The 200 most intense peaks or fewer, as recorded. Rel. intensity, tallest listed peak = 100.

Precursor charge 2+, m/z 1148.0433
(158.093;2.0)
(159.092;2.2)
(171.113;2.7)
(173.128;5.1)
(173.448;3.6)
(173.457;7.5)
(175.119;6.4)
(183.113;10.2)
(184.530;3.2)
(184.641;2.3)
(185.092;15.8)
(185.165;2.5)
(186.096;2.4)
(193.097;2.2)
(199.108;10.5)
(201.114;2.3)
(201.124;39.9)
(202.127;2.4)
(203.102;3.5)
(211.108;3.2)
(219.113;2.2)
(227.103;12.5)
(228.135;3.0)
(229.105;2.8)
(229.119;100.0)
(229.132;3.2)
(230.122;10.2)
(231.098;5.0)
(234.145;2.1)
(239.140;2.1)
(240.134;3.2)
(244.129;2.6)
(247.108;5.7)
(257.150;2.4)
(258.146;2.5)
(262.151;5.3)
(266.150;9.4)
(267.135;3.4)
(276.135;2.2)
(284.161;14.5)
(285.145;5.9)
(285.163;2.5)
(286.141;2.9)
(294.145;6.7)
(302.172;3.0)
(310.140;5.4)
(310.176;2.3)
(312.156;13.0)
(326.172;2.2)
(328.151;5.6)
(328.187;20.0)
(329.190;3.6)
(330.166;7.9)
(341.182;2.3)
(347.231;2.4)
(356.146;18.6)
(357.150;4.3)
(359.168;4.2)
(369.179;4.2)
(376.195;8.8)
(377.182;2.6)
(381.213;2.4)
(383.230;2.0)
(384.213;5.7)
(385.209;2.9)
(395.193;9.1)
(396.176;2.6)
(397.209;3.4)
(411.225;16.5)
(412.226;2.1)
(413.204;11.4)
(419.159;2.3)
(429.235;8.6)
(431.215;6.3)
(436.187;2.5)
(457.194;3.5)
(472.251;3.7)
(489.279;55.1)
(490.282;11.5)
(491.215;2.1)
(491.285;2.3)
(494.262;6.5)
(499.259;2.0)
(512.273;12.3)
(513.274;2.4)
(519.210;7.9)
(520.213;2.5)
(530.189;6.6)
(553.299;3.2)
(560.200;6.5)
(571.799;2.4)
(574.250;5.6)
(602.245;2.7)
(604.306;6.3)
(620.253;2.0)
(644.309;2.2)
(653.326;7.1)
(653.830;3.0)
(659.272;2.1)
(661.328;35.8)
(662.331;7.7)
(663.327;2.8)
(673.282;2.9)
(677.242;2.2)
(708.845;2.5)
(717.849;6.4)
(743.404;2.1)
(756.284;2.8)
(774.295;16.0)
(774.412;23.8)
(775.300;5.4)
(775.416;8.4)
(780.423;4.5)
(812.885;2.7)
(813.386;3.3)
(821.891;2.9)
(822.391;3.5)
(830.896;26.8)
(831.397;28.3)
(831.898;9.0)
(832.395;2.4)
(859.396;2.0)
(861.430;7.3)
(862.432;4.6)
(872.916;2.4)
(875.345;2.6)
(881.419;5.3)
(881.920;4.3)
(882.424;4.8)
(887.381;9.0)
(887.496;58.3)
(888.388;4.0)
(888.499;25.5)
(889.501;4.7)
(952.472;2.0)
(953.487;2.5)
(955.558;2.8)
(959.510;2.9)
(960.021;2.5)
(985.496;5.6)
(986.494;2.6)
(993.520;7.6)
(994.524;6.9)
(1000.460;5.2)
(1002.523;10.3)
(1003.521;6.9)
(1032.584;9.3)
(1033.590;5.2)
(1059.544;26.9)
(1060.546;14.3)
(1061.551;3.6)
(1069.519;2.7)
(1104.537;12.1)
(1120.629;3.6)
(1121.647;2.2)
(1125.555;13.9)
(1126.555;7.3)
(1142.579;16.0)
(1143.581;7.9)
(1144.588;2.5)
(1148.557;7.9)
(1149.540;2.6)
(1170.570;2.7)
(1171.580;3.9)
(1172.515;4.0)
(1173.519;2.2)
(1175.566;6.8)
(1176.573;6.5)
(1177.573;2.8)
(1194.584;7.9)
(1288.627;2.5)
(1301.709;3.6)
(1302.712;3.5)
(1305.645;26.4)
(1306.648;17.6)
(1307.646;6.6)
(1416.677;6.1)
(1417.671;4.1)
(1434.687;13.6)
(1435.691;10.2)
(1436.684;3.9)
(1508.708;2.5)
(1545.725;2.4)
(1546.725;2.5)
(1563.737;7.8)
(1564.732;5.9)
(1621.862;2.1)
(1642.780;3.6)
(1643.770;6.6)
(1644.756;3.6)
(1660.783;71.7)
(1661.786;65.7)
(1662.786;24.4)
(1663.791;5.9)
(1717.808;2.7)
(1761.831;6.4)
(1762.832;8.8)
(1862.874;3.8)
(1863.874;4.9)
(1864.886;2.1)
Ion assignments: 229.119: b2, 887.496: y8, 489.279: y4, 201.124: a2, 661.328: y6, 1059.544: y10, 888.499: y8 13C, 774.412: y7, 328.187: b3, 356.146: int PEE, 411.225: b4-H2O, 185.092: int TT-H2O, 284.161: int VTT-H2O, 1060.546: y10 13C, 312.156: int EVT-H2O, 227.103: int PE, 512.273: b5-H2O, 490.282: y4 13C, 199.108: int TP, 1002.523: y9, 230.122: b2 13C, 376.195: y3, 429.235: b4, 775.416: y7 13C, 330.166: int EVT, 519.210: int PEEY, 662.331: y6 13C, 1003.521: y9 13C, 175.119: y1, 604.306: y5, 431.215: int EVTT, 328.151: int TPE, 985.496: y9-NH3, 310.140: int TPE-H2O, 262.151: y2, 889.501: y8 13C2, 357.150: int PEE 13C, 359.168: y3-NH3, 472.251: y4-NH3, 329.190: b3 13C, 1061.551: y10 13C2, 203.102: int TT, 457.194: int TPEE, 211.108: b2-H2O, 228.135: int LN, 302.172: int VTT, 286.141: int GDI, 171.113: int IG, 986.494: y9-NH3 13C, 520.213: int PEEY 13C, 285.163: int VTT-H2O 13C, 513.274: b5-H2O 13C, 186.096: int TT-H2O 13C, 202.127: a2 13C, 491.285: y4 13C2, 310.176: b3-H2O, 412.226: b4-H2O 13C, 158.093: y1-NH3
ID: VEVTTPEEYM[+57.0215]GDIIGDLNSR
Assignment confidence: 55%
Alternative assignments: VEVTTPE[+57.0215]EYMGDIIGDLNSR 10%; VEVTTPEE[+57.0215]YMGDIIGDLNSR 5%
The fragments leave the site open.

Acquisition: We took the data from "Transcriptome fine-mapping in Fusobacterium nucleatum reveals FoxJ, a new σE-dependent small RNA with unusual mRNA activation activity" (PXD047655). Sample species: Fusobacterium nucleatum subsp. nucleatum ATCC 23726. Experimental condition: strain: ATCC 23726; material: cells; genome: NZ_CP028109.1. The digesting enzyme was trypsin. Acquired on Orbitrap Fusion with HCD.